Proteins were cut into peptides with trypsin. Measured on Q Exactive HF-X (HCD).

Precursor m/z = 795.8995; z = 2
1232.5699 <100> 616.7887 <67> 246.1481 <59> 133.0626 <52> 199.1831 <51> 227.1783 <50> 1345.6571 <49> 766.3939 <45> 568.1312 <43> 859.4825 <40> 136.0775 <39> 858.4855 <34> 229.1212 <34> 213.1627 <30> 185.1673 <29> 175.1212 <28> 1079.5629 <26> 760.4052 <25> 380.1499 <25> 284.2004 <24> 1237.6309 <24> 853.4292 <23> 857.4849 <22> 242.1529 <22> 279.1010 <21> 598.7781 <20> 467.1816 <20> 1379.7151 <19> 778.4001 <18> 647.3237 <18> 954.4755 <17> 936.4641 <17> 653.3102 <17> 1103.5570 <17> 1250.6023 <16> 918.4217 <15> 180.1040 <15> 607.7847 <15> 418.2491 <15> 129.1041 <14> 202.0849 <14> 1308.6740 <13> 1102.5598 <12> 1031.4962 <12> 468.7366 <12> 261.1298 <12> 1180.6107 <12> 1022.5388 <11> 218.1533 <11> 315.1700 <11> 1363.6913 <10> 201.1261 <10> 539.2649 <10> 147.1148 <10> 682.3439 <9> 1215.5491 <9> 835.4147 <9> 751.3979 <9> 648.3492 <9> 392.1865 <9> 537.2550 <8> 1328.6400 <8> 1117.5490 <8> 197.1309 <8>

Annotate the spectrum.
133.0626 -> y1 +N, 246.1481 -> y2 +L, 202.0849 -> b2 +NS, 315.1700 -> b3 +L, 539.2649 -> b5 +SH, 653.3102 -> b6 +N, 766.3939 -> b7 +L, 853.4292 -> b8 +S, 954.4755 -> b9 +T, 1117.5490 -> b10 +Y, 1232.5699 -> b11 +D, 616.7887 -> b11++, 1345.6571 -> b12 +L, 229.1212 -> y2-NH3, 835.4147 -> b8-H2O, 936.4641 -> b9-H2O, 468.7366 -> b9-H2O++, 1215.5491 -> b11-NH3, 607.7847 -> b11-H2O++, 1328.6400 -> b12-NH3, 199.1831 -> internal LL-CO, 201.1261 -> internal SL, 227.1783 -> internal LL, 279.1010 -> internal YD, 380.1499 -> internal TYD, 392.1865 -> internal YDL, 467.1816 -> internal STYD, 136.0775 -> Y immonium

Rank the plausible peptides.
NSLSHNLSTYDLLN (almost certain, 99%)

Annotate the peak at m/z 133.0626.
m/z 133.0626 is labelled y1, which refers to the last residue (N), charge 1+.

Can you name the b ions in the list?
b2, b3, b5, b6, b7, b8, b9, b10, b11 and b12.